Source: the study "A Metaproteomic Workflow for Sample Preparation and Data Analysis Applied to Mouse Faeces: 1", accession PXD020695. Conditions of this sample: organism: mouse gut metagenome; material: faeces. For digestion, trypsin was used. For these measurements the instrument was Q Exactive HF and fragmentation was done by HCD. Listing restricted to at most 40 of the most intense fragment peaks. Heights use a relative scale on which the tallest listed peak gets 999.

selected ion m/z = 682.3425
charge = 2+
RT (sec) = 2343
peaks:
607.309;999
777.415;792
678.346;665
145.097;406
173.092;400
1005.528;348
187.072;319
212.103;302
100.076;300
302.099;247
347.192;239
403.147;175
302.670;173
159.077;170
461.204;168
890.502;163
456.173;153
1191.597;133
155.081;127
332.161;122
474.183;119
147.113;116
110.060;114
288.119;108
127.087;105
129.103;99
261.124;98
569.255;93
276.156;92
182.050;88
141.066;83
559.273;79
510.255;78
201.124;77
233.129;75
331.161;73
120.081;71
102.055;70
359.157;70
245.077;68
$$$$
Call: ATGEDIVAPYAEK (prob. 0.99)
Precursor error: +2.7 ppm | Bond coverage: 10 of 12 | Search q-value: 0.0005 | Measured neutral mass: 1362.670 Da
What each peak is: 102.055 [imm. E], 129.103 [y1-H2O+], 141.066 [int(TG-H2O)], 145.097 [a2+], 147.113 [y1+], 155.081 [b2-H2O+], 159.077 [int(TG)], 173.092 [b2+], 187.072 [int(GE)], 212.103 [b3-H2O+], 233.129 [int(PY-CO)], 245.077 [int(ED)], 261.124 [int(PY)], 276.156 [y2+], 288.119 [int(TGE)], 302.099 [int(GED)], 331.161 [y6-NH3++], 332.161 [int(APY)], 347.192 [y3+], 359.157 [b4+], 403.147 [int(TGED)], 456.173 [b5-H2O+], 461.204 [int(PYAE)], 474.183 [b5+], 510.255 [y4+], 559.273 [y10-NH3++], 569.255 [b6-H2O+], 607.309 [y5+], 678.346 [y6+], 777.415 [y7+], 890.502 [y8+], 1005.528 [y9+], 1191.597 [y11+]